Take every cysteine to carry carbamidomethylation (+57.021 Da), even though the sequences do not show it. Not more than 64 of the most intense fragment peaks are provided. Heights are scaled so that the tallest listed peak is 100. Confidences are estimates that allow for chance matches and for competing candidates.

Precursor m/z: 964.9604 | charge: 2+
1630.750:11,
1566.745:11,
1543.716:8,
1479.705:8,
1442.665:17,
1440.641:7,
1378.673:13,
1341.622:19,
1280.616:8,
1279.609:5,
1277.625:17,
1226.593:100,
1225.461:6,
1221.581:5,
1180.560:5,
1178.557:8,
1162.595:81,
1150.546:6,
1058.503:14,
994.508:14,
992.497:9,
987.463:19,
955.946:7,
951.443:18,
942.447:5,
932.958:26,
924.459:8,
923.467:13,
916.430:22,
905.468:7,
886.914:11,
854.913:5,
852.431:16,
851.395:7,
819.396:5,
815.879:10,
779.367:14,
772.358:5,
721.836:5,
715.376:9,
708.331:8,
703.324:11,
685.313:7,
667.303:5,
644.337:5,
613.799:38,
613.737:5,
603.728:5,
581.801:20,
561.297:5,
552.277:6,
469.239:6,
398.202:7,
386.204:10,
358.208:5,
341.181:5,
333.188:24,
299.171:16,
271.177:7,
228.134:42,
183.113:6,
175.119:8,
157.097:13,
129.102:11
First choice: GVAASTTDPAAAHAM(+15.99)LDSAR
Certainty: 99%
Explained intensity: 85%; Protein match: Talin-2 (TLN2, Q9Y4G6); Location: 1139-1158; Organism: Homo sapiens; Order not shown by the fragments: G1-V2, P9-A10, L16-D17, S18-A19
Interpreted peaks: 129.102 = a2; 157.097 = b2; 175.119 = y1; 228.134 = b3; 271.177 = a4; 299.171 = b4; 333.188 = y3; 358.208 = a5; 386.204 = b5; 469.239 = b6-H2O; 561.297 = y5; 581.801 = y12-CH4SO(2+); 613.799 = y12(2+); 644.337 = y6-CH4SO; 685.313 = b8-H2O; 703.324 = b8; 708.331 = y6; 715.376 = y7-CH4SO; 721.836 = y14(2+); 772.358 = y15(2+); 779.367 = y7; 815.879 = y16(2+); 819.396 = y17-CH4SO(2+); 851.395 = y17(2+); 852.431 = y8-CH4SO; 854.913 = y18-CH4SO(2+); 886.914 = y18(2+); 916.430 = y8; 923.467 = y9-CH4SO; 932.958 = precursor-CH4SO(2+); 942.447 = b11; 955.946 = precursor-H2O(2+); 987.463 = y9; 994.508 = y10-CH4SO; 1058.503 = y10; 1150.546 = b13; 1162.595 = y12-CH4SO; 1221.581 = b14; 1226.593 = y12; 1277.625 = y13-CH4SO; 1341.622 = y13; 1378.673 = y14-CH4SO; 1442.665 = y14; 1543.716 = y15; 1566.745 = y16-CH4SO; 1630.750 = y16

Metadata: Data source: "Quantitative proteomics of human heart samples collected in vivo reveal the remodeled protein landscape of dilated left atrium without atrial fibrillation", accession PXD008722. This sample is of Homo sapiens origin. The proteins were cleaved with trypsin. These are HCD spectra acquired on Q Exactive.